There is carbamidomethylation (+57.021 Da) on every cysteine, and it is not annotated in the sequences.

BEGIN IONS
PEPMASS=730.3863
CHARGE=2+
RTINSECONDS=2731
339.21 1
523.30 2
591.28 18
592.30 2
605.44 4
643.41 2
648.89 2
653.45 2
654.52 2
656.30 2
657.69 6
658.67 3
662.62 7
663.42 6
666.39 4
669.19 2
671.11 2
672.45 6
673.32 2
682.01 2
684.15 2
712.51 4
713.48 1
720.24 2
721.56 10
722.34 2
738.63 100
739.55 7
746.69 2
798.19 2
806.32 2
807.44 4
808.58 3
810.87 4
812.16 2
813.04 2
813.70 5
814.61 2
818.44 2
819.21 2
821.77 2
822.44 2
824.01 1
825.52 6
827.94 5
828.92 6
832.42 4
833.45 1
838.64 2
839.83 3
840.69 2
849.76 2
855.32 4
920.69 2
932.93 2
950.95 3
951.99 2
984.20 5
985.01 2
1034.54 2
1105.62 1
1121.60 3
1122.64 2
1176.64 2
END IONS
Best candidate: PGALSNLSDLHAHK
Estimated probability: 0.99
Mods: none | Calculated monoisotopic mass: 1458.7579 Da | Error: +0.1 ppm | Bonds covered: 5 of 13 | Order not fixed by the main ion series: P1-L4, N6-L7, S8-D9, L10-A12, H13-K14
Peak assignments: 721.56: prec-H2O(2+), 807.44: y7, 855.32: b9, 605.44: y5, 712.51: a8, 1121.60: y10, 808.58: y7 isotope, 1034.54: y9, 1176.64: b12, 1122.64: y10 isotope

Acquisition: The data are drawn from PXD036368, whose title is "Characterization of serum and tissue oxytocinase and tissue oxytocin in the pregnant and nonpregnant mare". Sample species: Equus caballus. Enzymatic digestion was performed using trypsin. Instrument | Orbitrap Fusion. Fragment masses are of low resolution, good to about 0.5 m/z.